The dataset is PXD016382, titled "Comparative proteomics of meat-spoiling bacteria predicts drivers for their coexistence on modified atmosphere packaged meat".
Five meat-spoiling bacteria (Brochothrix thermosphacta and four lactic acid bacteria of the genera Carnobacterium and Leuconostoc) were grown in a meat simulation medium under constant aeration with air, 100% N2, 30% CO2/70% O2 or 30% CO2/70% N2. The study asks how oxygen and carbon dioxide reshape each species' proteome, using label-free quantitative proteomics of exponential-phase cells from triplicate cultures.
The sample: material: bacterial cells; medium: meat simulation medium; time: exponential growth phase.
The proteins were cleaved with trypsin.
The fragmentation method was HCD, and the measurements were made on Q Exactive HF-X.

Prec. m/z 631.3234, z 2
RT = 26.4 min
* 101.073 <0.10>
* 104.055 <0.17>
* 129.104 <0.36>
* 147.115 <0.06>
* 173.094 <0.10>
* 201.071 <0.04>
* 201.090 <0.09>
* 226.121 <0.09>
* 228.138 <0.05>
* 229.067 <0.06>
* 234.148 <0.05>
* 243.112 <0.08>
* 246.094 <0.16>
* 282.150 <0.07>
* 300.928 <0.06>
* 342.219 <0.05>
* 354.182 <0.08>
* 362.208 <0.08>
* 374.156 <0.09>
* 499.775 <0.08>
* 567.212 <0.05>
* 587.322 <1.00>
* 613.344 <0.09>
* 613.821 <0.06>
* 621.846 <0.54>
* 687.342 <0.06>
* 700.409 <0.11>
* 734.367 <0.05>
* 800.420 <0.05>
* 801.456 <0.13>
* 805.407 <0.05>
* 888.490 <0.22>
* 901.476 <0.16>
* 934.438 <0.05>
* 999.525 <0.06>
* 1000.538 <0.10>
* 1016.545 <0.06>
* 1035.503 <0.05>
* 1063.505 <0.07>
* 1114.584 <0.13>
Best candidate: MNQSTIPQQSK
Posterior probability: 0.99
Elemental formula: C51H88N16O19S
Monoisotopic mass: 1260.6132 Da
Matched intensity: 60%
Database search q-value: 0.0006
Source protein: Cell division protein SepF (sepF, A0AAW9K9C4)
Neutral mass: 1260.632 Da
Peptide ends: one end was not made by the enzyme
Order taken from the database: M1-N2, P7-Q8
Peaks accounted for: 101.073 Q immonium, 104.055 M immonium, 129.104 y(1)-H2O, 147.115 y(1), 226.121 int PQ, 229.067 b(2)-NH3, 234.148 y(2), 243.112 int NQ, 246.094 b(2), 354.182 int PQQ, 362.208 y(3), 374.156 b(3), 499.775 y(9)-H2O 2+, 587.322 y(5), 700.409 y(6), 801.456 y(7), 888.490 y(8), 999.525 y(9)-NH3, 1016.545 y(9)